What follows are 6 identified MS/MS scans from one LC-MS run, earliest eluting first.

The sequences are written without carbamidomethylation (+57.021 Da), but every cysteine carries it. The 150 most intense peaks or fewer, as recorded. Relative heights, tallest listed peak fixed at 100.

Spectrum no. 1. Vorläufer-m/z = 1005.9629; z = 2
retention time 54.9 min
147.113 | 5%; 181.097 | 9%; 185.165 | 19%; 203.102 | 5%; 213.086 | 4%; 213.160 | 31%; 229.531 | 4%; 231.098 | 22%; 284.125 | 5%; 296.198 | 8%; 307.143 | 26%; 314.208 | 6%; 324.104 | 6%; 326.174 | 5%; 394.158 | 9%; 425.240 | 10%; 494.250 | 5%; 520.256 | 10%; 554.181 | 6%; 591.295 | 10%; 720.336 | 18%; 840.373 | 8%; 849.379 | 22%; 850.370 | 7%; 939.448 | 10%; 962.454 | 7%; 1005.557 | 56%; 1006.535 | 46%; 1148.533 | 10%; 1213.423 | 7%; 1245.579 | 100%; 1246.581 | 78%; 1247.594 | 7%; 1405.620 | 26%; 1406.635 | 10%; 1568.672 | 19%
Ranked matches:
1. VLTEYCPGEIEEANVCK - 99%
Mods: only the fixed ones | Intensity explained: 74%
Annotation: [(147.113, "y1"), (185.165, "a2"), (203.102, "TE-CO internal"), (213.086, "TE-H2O internal"), (213.160, "b2"), (231.098, "TE internal"), (284.125, "PGE internal"), (296.198, "b3-H2O"), (307.143, "y2"), (314.208, "b3"), (324.104, "YC internal"), (394.158, "TEY internal"), (425.240, "b4-H2O"), (520.256, "y4"), (591.295, "y5"), (720.336, "y6"), (849.379, "y7"), (962.454, "y8"), (1148.533, "y10"), (1245.579, "y11"), (1246.581, "y11 13C"), (1247.594, "y11 13C2"), (1405.620, "y12"), (1406.635, "y12 13C"), (1568.672, "y13")]

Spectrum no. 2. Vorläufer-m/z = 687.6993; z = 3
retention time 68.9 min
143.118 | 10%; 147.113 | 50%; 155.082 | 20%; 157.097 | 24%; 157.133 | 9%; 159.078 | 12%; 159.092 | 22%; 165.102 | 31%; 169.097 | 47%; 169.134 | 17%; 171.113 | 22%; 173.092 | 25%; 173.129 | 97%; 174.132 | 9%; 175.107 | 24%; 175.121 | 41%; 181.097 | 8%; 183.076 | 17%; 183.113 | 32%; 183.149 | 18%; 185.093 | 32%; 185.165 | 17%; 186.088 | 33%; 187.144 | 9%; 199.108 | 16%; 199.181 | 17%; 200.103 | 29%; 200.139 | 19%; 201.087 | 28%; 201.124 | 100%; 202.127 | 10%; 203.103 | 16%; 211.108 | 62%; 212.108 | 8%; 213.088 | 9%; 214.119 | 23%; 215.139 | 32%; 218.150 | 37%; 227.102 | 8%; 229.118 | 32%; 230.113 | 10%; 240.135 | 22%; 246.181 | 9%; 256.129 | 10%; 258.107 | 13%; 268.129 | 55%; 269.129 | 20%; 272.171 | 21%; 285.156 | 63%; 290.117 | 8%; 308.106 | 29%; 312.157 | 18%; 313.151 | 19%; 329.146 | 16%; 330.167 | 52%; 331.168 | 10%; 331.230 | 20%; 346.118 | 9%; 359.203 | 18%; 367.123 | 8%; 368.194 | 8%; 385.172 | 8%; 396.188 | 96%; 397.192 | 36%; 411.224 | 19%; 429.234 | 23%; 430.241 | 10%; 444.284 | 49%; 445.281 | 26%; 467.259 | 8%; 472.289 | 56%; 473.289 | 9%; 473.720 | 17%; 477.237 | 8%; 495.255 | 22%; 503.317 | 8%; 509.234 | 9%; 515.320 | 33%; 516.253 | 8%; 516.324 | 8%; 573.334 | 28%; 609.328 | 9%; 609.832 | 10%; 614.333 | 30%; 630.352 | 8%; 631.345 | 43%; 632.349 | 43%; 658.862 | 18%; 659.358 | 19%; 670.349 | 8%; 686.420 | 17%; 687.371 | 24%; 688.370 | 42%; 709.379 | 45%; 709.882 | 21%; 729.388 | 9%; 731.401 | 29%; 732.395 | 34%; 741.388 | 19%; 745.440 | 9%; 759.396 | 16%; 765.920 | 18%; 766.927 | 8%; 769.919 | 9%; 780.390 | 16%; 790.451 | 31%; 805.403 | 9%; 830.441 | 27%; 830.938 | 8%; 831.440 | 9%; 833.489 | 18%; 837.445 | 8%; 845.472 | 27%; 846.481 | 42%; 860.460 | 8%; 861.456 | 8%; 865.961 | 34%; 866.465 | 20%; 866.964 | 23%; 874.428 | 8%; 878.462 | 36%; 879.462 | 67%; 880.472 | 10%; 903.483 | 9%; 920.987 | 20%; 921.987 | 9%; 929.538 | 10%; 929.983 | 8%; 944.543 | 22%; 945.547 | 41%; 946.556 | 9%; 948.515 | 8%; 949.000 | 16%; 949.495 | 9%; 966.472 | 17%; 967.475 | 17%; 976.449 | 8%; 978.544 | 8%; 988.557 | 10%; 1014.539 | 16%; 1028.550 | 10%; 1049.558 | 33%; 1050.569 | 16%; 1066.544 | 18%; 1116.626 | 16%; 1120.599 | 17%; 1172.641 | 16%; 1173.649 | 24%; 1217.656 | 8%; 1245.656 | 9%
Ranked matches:
1. TTQAELTAEQDKLEATLAK - 99%
Mods: none | Intensity explained: 21% | Protein: Uncharacterized protein (PANT1444_LOCUS17648, A0A7S0HX69) | Position in protein: 274-292
Annotation: [(147.113, "y1"), (175.107, "a2"), (185.093, "b2-H2O"), (200.139, "y2-H2O"), (201.124, "y2-NH3"), (202.127, "y2-NH3 13C"), (203.103, "b2"), (218.150, "y2"), (313.151, "b3-H2O"), (329.146, "QAE internal"), (331.230, "y3"), (385.172, "b4-NH3"), (503.317, "y5"), (614.333, "y11-H2O++"), (658.862, "y12++"), (659.358, "y12++ 13C"), (709.379, "y13++"), (709.882, "y13++ 13C"), (745.440, "y7"), (765.920, "y14++"), (830.441, "y15++"), (830.938, "y15++ 13C"), (831.440, "y15++ 13C2"), (865.961, "y16++"), (866.465, "y16++ 13C"), (866.964, "y16++ 13C2"), (920.987, "y17-H2O++"), (929.983, "y17++"), (988.557, "y9"), (1116.626, "y10"), (1245.656, "y11")]

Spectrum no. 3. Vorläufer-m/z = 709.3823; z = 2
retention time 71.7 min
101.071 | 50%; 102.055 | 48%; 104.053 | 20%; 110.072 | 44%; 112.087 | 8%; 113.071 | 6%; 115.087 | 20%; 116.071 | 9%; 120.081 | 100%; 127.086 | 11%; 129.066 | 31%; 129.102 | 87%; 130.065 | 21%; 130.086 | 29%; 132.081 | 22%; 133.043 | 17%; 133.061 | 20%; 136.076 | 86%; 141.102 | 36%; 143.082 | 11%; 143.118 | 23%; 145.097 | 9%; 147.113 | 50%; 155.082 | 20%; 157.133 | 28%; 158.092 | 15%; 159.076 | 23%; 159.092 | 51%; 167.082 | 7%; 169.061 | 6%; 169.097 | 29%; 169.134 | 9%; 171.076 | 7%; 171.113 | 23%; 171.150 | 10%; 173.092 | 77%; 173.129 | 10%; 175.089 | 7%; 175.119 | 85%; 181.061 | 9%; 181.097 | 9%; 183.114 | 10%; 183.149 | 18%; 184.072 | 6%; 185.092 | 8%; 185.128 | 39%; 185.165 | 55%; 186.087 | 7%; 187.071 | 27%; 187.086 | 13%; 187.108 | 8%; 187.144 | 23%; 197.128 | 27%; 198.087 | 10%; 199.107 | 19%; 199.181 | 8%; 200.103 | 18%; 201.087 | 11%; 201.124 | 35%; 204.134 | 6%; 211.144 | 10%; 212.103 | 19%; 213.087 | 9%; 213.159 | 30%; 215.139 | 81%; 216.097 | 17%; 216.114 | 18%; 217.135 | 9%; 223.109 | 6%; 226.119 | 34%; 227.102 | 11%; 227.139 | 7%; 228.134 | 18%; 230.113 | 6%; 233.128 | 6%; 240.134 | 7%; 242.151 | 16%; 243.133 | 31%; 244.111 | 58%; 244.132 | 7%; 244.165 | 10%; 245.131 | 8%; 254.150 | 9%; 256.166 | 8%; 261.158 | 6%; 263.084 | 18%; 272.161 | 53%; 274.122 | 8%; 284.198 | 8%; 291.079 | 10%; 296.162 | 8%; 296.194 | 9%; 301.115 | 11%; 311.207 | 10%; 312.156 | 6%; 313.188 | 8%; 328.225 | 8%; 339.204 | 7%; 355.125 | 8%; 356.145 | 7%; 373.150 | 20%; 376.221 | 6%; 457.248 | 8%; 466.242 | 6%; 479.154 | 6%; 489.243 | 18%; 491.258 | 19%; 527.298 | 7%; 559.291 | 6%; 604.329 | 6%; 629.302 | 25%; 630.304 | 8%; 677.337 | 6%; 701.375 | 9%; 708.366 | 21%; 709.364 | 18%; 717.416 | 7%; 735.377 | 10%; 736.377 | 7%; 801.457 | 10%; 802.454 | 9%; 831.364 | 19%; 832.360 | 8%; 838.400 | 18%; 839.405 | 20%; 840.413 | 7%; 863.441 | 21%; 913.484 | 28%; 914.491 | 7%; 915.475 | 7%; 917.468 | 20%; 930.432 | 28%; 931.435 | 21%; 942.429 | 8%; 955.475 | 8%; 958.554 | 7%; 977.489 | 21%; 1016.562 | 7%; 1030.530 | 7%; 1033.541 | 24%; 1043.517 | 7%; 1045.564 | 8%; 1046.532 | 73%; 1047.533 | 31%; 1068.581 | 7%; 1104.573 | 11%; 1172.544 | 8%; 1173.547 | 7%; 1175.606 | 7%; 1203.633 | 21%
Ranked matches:
1. ELAAGLQMLGSATR - 90%
Mods: none | Intensity explained: 16% | Protein: Rab GDP dissociation inhibitor (PANT1444_LOCUS17475, A0A7S0HWU8) | Position in protein: 404-417
Annotation: [(101.071, "immonium Q"), (102.055, "a1"), (104.053, "immonium M"), (112.087, "immonium R-NH3"), (158.092, "y1-NH3"), (175.119, "y1"), (215.139, "a2"), (243.133, "b2"), (296.162, "b3-H2O"), (491.258, "y5"), (604.329, "y6"), (735.377, "y7"), (736.377, "y7 13C"), (863.441, "y8"), (1033.541, "y10"), (1104.573, "y11"), (1175.606, "y12")]

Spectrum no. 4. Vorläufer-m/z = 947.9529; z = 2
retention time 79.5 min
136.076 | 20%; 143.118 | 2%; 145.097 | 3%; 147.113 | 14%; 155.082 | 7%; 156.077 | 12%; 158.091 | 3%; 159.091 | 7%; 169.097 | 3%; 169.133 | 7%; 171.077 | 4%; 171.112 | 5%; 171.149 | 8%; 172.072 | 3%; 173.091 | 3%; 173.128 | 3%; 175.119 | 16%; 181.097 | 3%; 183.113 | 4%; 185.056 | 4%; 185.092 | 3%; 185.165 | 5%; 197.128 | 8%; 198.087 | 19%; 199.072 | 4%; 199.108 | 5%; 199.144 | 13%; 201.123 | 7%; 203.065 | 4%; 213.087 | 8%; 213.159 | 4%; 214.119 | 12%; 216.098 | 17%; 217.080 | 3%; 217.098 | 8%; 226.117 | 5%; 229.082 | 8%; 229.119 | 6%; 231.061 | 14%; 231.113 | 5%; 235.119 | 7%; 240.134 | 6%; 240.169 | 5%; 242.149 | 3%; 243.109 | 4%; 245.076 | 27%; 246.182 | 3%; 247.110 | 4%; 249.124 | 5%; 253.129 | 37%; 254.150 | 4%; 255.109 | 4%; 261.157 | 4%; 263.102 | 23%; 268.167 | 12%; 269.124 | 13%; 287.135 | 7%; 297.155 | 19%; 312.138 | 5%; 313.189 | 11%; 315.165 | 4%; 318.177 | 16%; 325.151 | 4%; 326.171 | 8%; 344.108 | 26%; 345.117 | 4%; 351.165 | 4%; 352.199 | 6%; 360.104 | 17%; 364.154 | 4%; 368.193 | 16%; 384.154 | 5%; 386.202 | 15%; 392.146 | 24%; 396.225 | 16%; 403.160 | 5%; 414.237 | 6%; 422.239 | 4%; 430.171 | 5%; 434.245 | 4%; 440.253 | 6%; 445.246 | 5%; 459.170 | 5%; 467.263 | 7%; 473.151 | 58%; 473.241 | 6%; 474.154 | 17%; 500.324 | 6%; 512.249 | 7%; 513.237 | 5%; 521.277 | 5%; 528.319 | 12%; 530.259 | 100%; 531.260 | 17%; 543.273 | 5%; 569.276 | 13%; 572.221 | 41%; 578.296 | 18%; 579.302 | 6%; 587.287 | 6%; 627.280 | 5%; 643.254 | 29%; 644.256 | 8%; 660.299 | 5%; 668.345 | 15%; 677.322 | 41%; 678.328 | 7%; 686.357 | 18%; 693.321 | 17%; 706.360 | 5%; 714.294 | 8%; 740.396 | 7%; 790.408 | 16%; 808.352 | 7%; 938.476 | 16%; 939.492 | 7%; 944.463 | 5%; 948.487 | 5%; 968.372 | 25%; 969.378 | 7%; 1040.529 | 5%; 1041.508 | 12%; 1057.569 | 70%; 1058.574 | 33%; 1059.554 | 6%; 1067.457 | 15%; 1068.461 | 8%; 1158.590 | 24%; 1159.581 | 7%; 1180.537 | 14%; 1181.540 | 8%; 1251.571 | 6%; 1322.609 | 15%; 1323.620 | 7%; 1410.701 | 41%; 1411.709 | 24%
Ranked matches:
1. FDEFNGQPGILFPDGNK - 99%
Mods: none | Intensity explained: 28% | Protein: Uncharacterized protein (PANT1444_LOCUS13040, A0A7S0ETN4) | Position in protein: 163-179
Annotation: [(147.113, "y1"), (261.157, "y2"), (263.102, "b2"), (268.167, "PGI internal"), (318.177, "y3"), (364.154, "a3"), (384.154, "PDGN internal"), (392.146, "b3"), (396.225, "QPGI internal"), (473.241, "LFPD internal"), (512.249, "y5-H2O"), (513.237, "y5-NH3"), (528.319, "PGILF internal"), (530.259, "y5"), (531.260, "y5 13C"), (660.299, "y6-NH3"), (677.322, "y6"), (678.328, "y6 13C"), (790.408, "y7"), (1040.529, "y10-NH3"), (1057.569, "y10"), (1058.574, "y10 13C")]

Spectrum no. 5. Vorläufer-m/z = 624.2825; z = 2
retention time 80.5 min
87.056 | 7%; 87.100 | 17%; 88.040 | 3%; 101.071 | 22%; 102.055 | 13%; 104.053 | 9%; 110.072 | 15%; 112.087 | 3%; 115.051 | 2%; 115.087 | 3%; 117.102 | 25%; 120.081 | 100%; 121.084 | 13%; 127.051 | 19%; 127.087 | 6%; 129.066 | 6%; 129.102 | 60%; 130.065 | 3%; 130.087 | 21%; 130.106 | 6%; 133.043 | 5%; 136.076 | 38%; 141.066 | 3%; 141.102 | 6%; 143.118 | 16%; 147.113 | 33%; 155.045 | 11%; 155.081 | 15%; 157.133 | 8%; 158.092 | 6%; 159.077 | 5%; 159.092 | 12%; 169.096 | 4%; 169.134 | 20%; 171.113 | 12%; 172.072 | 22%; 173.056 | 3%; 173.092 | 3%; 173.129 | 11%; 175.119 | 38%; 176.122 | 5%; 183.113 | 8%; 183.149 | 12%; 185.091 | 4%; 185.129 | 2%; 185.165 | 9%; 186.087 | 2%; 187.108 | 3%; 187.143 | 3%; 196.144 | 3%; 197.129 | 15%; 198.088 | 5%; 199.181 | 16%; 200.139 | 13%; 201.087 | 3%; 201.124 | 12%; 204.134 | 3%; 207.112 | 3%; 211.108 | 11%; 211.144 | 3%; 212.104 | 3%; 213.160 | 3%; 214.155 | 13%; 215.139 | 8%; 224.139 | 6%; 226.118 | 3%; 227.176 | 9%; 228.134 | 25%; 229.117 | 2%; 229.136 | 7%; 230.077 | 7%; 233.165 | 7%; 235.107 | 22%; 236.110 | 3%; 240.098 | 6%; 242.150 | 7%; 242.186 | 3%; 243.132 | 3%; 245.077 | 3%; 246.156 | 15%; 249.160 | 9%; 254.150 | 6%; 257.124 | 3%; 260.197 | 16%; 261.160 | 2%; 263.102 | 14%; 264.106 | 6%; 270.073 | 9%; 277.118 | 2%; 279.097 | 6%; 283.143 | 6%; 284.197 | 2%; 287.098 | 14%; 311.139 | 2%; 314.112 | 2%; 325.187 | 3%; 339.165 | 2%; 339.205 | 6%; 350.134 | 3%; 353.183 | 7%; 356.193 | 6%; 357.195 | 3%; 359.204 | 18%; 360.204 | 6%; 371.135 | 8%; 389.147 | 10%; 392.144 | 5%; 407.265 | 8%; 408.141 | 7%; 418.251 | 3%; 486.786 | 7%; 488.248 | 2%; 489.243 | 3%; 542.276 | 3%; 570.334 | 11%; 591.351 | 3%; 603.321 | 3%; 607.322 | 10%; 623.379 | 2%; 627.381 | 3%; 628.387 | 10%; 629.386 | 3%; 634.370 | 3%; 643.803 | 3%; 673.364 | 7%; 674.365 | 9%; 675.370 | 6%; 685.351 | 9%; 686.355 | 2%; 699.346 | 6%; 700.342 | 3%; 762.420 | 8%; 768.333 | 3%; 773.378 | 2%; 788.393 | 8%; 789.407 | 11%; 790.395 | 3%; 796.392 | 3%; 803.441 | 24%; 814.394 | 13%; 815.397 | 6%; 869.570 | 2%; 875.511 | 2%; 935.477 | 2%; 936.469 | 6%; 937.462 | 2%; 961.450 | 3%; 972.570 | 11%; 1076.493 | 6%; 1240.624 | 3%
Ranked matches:
1. GNDFEDYFLK - 99%
Mods: none | Intensity explained: 33%
Annotation: [(87.056, "immonium N"), (88.040, "immonium D"), (102.055, "immonium E"), (120.081, "immonium F"), (121.084, "immonium F 13C"), (129.102, "y1-H2O"), (130.087, "y1-NH3"), (130.106, "y1-H2O 13C"), (136.076, "immonium Y"), (147.113, "y1"), (155.045, "b2-NH3"), (172.072, "b2"), (242.186, "y2-H2O"), (260.197, "y2"), (270.073, "b3-NH3"), (287.098, "b3"), (392.144, "DFE internal"), (407.265, "y3"), (408.141, "EDY internal"), (570.334, "y4"), (685.351, "y5"), (686.355, "y5 13C"), (796.392, "y6-H2O"), (814.394, "y6"), (815.397, "y6 13C"), (961.450, "y7"), (1076.493, "y8")]

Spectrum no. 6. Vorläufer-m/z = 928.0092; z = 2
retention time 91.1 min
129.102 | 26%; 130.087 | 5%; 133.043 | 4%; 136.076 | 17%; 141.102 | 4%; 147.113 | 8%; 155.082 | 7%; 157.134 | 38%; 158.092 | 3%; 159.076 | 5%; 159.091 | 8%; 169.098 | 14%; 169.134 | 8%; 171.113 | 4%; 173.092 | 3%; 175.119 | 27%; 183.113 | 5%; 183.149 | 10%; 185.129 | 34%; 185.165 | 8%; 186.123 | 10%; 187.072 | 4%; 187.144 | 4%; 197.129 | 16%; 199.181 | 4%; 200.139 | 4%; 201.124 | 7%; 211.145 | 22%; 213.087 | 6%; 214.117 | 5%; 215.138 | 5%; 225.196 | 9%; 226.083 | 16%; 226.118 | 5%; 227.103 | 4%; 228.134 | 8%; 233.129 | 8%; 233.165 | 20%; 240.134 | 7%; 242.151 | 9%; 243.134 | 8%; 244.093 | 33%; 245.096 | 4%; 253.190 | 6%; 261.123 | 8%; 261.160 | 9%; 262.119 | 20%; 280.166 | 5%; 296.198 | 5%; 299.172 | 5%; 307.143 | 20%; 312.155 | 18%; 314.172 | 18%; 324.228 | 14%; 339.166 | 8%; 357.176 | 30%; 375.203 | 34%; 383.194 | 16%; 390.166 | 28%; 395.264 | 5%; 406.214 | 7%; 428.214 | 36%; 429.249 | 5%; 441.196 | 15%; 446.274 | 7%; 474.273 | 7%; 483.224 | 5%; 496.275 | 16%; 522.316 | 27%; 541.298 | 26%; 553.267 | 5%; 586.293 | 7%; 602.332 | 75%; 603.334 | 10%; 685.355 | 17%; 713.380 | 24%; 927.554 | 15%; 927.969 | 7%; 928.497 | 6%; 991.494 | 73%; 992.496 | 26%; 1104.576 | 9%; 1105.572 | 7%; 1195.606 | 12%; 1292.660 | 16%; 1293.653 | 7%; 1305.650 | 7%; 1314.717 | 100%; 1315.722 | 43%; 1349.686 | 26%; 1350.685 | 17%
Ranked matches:
1. AIENLPLLPYEPVVCK - 99%
Mods: only the fixed ones | Intensity explained: 50% | Protein: Protein transport protein SEC23 (PANT1444_LOCUS8352, A0A7S0EHT2) | Position in protein: 64-79
Annotation: [(129.102, "y1-H2O"), (130.087, "y1-NH3"), (133.043, "immonium C(cam)"), (136.076, "immonium Y"), (147.113, "y1"), (157.134, "a2"), (185.129, "b2"), (296.198, "PVV internal"), (307.143, "y2"), (314.172, "b3"), (324.228, "LPL internal"), (339.166, "IEN-H2O internal"), (357.176, "IEN internal"), (390.166, "PYE internal"), (406.214, "y3"), (428.214, "b4"), (541.298, "b5"), (602.332, "y5"), (603.334, "y5 13C"), (685.355, "PYEPVV internal"), (991.494, "y8"), (992.496, "y8 13C"), (1104.576, "y9"), (1105.572, "y9 13C"), (1314.717, "y11"), (1315.722, "y11 13C")]

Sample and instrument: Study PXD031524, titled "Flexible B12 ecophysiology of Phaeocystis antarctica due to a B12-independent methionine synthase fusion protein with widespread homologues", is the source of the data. The origin of the sample is Phaeocystis antarctica. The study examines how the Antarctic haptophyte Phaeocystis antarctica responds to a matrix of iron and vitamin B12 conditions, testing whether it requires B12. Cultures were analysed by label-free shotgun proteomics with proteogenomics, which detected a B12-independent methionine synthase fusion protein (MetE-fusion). Proteolysis: trypsin. Run on Q Exactive.